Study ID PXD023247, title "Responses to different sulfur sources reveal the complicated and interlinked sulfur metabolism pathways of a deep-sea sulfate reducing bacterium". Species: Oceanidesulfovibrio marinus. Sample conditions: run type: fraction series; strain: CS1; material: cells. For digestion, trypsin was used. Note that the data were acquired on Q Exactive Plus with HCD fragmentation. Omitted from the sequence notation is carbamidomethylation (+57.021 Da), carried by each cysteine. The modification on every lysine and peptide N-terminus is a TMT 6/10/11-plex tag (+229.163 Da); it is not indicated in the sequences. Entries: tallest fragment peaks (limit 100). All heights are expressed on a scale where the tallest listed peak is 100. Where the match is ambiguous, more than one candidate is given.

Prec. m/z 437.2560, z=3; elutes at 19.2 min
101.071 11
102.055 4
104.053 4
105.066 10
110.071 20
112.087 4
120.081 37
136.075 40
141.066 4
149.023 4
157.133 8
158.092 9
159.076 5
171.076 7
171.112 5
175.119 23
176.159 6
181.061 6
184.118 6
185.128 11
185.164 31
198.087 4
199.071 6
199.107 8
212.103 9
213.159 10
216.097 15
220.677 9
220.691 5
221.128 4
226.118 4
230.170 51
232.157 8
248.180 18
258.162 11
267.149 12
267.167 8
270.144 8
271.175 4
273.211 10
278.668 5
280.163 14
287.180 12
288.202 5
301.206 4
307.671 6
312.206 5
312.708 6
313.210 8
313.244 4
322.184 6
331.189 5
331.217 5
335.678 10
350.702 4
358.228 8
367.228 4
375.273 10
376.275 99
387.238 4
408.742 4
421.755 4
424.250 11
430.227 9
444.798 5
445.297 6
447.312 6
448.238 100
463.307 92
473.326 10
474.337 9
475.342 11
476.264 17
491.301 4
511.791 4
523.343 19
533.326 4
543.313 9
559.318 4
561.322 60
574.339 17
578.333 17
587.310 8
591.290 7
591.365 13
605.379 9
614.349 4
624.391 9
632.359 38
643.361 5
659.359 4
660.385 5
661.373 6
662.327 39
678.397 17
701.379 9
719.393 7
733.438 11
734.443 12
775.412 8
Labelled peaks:
376.275: y1+ +K
463.307: y2+ +S
232.157: y2++
591.365: y3+ +Q
678.397: y4+ +S
448.238: b1+ +W[Dioxidation]
561.322: b2+ +I
632.359: b3+ +A
719.393: b4+ +S
445.297: y2-H2O+
574.339: y3-NH3+
287.180: y3-H2O++
660.385: y4-H2O+
661.373: y4-NH3+
331.189: y4-NH3++
543.313: b2-H2O+
614.349: b3-H2O+
701.379: b4-H2O+
533.326: a2+
101.071: immonium Q
230.170: cleaved tag
Possible sequences:
* W[Dioxidation]IASQSK, 0.90
Chemical formula: C53[13C]8H98N12[15N]2O17 | Share of listed intensity explained: 44% | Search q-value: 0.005 | Order taken from the database: none